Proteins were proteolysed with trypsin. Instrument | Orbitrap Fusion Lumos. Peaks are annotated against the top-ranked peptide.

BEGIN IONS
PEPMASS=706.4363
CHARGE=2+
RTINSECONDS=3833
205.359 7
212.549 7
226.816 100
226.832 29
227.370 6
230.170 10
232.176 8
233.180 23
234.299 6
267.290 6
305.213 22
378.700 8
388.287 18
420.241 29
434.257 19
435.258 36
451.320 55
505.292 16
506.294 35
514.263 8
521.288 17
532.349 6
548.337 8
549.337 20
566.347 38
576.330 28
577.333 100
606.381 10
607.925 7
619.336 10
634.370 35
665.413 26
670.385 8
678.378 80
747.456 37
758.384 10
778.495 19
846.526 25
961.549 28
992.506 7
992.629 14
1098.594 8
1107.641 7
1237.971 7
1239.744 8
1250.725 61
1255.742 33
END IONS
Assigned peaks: 451.320 -> y1 | 566.347 -> y2 | 665.413 -> y3 | 778.495 -> y4 | 992.629 -> y6 | 420.241 -> b1 | 521.288 -> b2 | 634.370 -> b3 | 747.456 -> b4 | 846.526 -> b5 | 961.549 -> b6 | 548.337 -> y2-H2O | 606.381 -> a3 | 305.213 -> tag ion
Ranked matches:
#1 [TMTpro]-N[Deamidated]TLLVDK[TMTpro] (99%)
Calculated mass: 1410.8579 Da
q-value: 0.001
Organism: Bdellovibrio bacteriovorus
Precursor neutral mass: 1410.858 Da